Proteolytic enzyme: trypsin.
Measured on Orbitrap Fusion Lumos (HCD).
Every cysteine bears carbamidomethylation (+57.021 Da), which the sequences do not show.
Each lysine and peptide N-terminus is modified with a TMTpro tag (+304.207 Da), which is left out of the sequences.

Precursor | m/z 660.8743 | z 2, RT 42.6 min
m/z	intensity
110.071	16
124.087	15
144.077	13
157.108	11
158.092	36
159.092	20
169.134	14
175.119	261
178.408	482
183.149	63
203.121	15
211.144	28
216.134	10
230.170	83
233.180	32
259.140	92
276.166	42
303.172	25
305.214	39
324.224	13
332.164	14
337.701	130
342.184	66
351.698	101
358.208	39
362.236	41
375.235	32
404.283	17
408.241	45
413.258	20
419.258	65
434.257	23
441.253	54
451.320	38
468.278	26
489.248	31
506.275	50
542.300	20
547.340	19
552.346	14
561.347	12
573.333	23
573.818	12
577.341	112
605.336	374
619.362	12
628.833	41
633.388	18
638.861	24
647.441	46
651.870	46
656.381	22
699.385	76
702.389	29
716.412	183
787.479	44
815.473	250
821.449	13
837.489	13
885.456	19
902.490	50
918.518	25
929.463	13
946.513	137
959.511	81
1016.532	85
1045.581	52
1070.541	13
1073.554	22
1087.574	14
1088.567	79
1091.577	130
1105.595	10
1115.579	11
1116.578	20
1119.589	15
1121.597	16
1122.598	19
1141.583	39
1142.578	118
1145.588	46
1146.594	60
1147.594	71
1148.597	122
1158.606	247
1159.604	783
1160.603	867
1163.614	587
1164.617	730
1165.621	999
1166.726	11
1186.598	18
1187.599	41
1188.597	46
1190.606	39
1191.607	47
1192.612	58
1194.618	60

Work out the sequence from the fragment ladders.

At charge 2+, a precursor m/z of 660.8743 gives a neutral mass of 1319.734 Da.

y ladder, read from the C-terminal end, beginning with water plus a proton (19.018):
y1 175.119: +156.101 = R
y2 276.166: +101.047 = T
y3 375.235: +99.069 = V
y4 506.275: +131.040 = M
y5 619.362: +113.087 = L/I
y6 716.412: +97.050 = P
y7 902.490: +186.078 = W
y8 959.511: +57.021 = G
Beyond the last y ion, up to the whole peptide (MH+): 361.23 = G with the terminal +304.21

b series, read from the N-terminus, starting from a proton (1.007):
b1 362.236: +361.229 = G with the terminal +304.21
b2 419.258: +57.022 = G
b3 605.336: +186.078 = W
b4 702.389: +97.053 = P
b5 815.473: +113.084 = L/I
b6 946.513: +131.040 = M
b7 1045.581: +99.068 = V
Last b ion to whole peptide (MH+, less water): 257.15 = a gap that fits R + T (order open)

Calculated mass 1319.734 Da; matched peptide GGWPIMVTR. The masses do not tell L from I, so that choice is not read from the ladders.

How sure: confident
Identified fragments:
157.108,y1-H2O
158.092,y1-NH3
159.092,imm W
175.119,y1
259.140,y2-NH3
276.166,y2
305.214,cleaved tag
332.164,int MVT
342.184,int PIM
358.208,y3-NH3
362.236,b1
375.235,y3
419.258,b2
441.253,int PIMV
489.248,y4-NH3
506.275,y4
542.300,int PIMVT
577.341,a3
605.336,b3
619.362,y5
651.870,prec-H2O^2+
699.385,y6-NH3
702.389,b4
716.412,y6
787.479,a5
815.473,b5
902.490,y7
918.518,a6
946.513,b6
959.511,y8
1045.581,b7